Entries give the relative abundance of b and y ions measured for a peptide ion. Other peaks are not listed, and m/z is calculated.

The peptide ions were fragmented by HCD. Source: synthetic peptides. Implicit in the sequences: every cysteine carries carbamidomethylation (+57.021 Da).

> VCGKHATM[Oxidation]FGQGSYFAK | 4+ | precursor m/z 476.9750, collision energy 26
- 672.335, 999 y6
- 528.282, 591 y4
- 553.250, 521 b10(2+)
- 365.218, 520 y3
- 147.113, 477 y1
- 451.205, 408 b8(2+)
- 615.314, 351 y5
- 218.150, 246 y2
- 524.739, 181 b9(2+)
- 260.106, 180 b2
- 645.790, 150 b12(2+)
- 617.279, 145 b11(2+)
- 369.169, 129 b10(3+)
- 800.394, 95 y7
- 308.160, 92 y5(2+)
- 689.306, 79 b13(2+)
- 183.113, 70 y3(2+)
- 549.265, 62 y15(3+)
- 264.644, 58 y4(2+)
- 350.162, 57 b9(3+)

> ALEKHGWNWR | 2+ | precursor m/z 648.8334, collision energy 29
- 855.401, 999 y6
- 718.342, 808 y5
- 428.204, 346 y6(2+)
- 185.128, 266 b2
- 492.252, 220 y7(2+)
- 556.773, 195 y8(2+)
- 175.119, 176 y1
- 1112.538, 150 y8
- 661.320, 148 y4
- 983.496, 146 y7
- 314.171, 129 b3
- 613.315, 114 y9(2+)
- 475.241, 55 y3
- 579.325, 33 b5

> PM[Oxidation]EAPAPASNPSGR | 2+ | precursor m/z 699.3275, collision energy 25
- 953.480, 999 y10
- 445.175, 713 b4
- 785.390, 305 y8
- 245.095, 222 b2
- 613.265, 186 b6
- 1153.560, 172 y12
- 374.138, 172 b3
- 1024.517, 115 y11
- 416.225, 78 y4
- 617.300, 59 y6
- 982.430, 54 b10
- 856.427, 48 y9
- 650.801, 46 y13(2+)
- 512.762, 35 y11(2+)

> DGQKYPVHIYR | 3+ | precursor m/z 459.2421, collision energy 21
- 294.666, 999 y4(2+)
- 588.325, 860 y4
- 451.266, 826 y3
- 463.230, 825 b8(2+)
- 474.259, 638 y7(2+)
- 538.306, 563 y8(2+)
- 788.394, 538 b7
- 592.273, 454 b5
- 345.166, 361 b6(2+)
- 392.727, 332 y6(2+)
- 338.182, 200 y2
- 784.446, 149 y6
- 519.772, 148 b9(2+)
- 602.335, 61 y9(2+)
- 173.056, 60 b2
- 687.394, 58 y5
- 394.701, 57 b7(2+)
- 301.114, 55 b3
- 175.119, 46 y1
- 429.209, 46 b4

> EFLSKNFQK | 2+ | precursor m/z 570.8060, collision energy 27
- 751.410, 999 y6
- 864.494, 720 y7
- 277.118, 627 b2
- 432.751, 550 y7(2+)
- 506.285, 487 y8(2+)
- 147.113, 326 y1
- 536.283, 281 y4
- 664.378, 249 y5
- 376.208, 149 y6(2+)
- 994.499, 110 b8
- 422.240, 105 y3
- 275.171, 80 y2
- 390.202, 71 b3
- 866.441, 68 b7
- 477.234, 52 b4
- 719.372, 52 b6
- 1011.562, 28 y8
- 332.692, 22 y5(2+)

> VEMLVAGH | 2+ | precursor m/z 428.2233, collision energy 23
- 627.328, 999 y6
- 229.118, 701 b2
- 156.077, 389 y1
- 496.288, 271 y5
- 383.204, 263 y4
- 756.371, 262 y7
- 284.135, 200 y3
- 360.159, 122 b3
- 213.098, 114 y2
- 314.168, 87 y6(2+)
- 473.243, 50 b4

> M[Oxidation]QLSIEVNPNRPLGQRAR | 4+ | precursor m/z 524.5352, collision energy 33
- 569.652, 999 y15(3+)
- 607.346, 533 y16(3+)
- 502.946, 380 y13(3+)
- 753.916, 347 y13(2+)
- 540.641, 312 y14(3+)
- 639.861, 267 y11(2+)
- 582.839, 249 y10(2+)
- 689.395, 241 y12(2+)
- 276.101, 240 b2
- 459.932, 185 y12(3+)
- 389.185, 131 b3
- 853.974, 117 y15(2+)
- 810.458, 99 y14(2+)
- 175.119, 57 y1
- 426.909, 57 y11(3+)
- 388.895, 42 y10(3+)
- 650.033, 26 y17(3+)
- 246.156, 11 y2

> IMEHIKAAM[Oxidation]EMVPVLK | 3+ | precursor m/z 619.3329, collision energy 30
- 456.318, 999 y4
- 147.113, 811 y1
- 806.433, 635 y14(2+)
- 871.954, 519 y15(2+)
- 260.197, 409 y2
- 700.840, 385 b12(2+)
- 815.470, 334 y7
- 741.912, 301 y13(2+)
- 686.427, 288 y6
- 245.132, 284 b2
- 651.306, 282 b11(2+)
- 749.367, 264 b13(2+)
- 798.901, 253 b14(2+)
- 555.386, 237 y5
- 521.265, 124 b9(2+)
- 585.786, 114 b10(2+)
- 894.487, 112 b8
- 673.383, 99 y12(2+)
- 1104.579, 93 y10
- 511.233, 75 b4
- 1400.673, 69 b12
- 481.756, 67 y8(2+)

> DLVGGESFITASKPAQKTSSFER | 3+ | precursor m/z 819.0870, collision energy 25
- 1064.537, 999 y20(2+)
- 229.118, 607 b2
- 942.994, 271 y17(2+)
- 1114.071, 255 y21(2+)
- 769.402, 228 y14(2+)
- 825.944, 206 y15(2+)
- 1036.026, 196 y19(2+)
- 328.187, 156 b3
- 899.478, 115 y16(2+)
- 1150.585, 88 y10
- 1007.516, 75 y18(2+)
- 718.878, 68 y13(2+)
- 575.796, 59 y10(2+)
- 683.360, 48 y12(2+)
- 385.208, 40 b4
- 726.342, 35 y6
- 571.272, 34 b6
- 737.383, 32 b15(2+)
- 639.844, 30 y11(2+)
- 175.119, 22 y1
- 805.373, 19 b8
- 625.294, 18 y5
- 658.304, 18 b7
- 918.457, 16 b9
- 442.230, 16 b5
- 1019.504, 15 b10
- 1365.712, 13 y12
- 982.495, 10 y8

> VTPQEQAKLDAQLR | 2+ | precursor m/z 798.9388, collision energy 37
- 487.299, 999 y4
- 914.542, 677 y8
- 1171.643, 660 y10
- 715.410, 611 y6
- 175.119, 568 y1
- 698.881, 520 y12(2+)
- 1042.600, 415 y9
- 843.505, 413 y7
- 602.326, 362 y5
- 1396.754, 249 y12
- 586.325, 161 y10(2+)

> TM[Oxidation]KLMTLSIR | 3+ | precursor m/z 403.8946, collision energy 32
- 375.235, 999 y3
- 488.319, 478 y4
- 175.119, 464 y1
- 589.367, 375 y5
- 288.203, 155 y2
- 720.407, 135 y6
- 249.090, 93 b2
- 833.491, 82 y7
- 490.269, 82 b4
- 377.185, 51 b3
- 621.310, 25 b5
- 722.358, 18 b6
- 418.224, 17 b7(2+)
- 481.297, 15 y8(2+)
- 244.663, 13 y4(2+)

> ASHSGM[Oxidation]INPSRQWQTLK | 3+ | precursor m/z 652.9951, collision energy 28
- 831.425, 999 y14(2+)
- 787.909, 502 y13(2+)
- 147.113, 379 y1
- 296.135, 355 b3
- 383.167, 177 b4
- 798.870, 170 b14(2+)
- 849.394, 100 b15(2+)
- 734.841, 92 b13(2+)
- 361.245, 83 y3
- 759.398, 73 y12(2+)
- 685.881, 71 y11(2+)
- 159.076, 60 b2

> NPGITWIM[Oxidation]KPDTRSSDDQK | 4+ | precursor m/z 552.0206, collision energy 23
- 468.723, 999 y8(2+)
- 665.326, 580 y17(3+)
- 635.318, 267 b11(2+)
- 608.625, 262 y15(3+)
- 644.304, 253 b17(3+)
- 275.171, 198 y2
- 646.319, 172 y16(3+)
- 475.221, 161 y12(3+)
- 697.677, 160 y18(3+)
- 212.103, 143 b2
- 512.916, 141 y13(3+)
- 147.113, 92 y1
- 574.763, 82 y10(2+)
- 574.942, 82 y14(3+)
- 669.336, 78 b6
- 712.328, 60 y12(2+)
- 269.124, 60 b3
- 912.433, 54 y15(2+)
- 382.208, 36 b4
- 418.199, 33 y7(2+)

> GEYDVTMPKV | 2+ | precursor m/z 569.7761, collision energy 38
- 343.234, 999 y3
- 246.181, 311 y2
- 187.071, 262 b2
- 474.274, 134 y4
- 575.322, 127 y5
- 789.417, 115 y7
- 674.391, 107 y6
- 952.481, 82 y8
- 465.162, 39 b4
- 118.086, 26 y1
- 350.135, 16 b3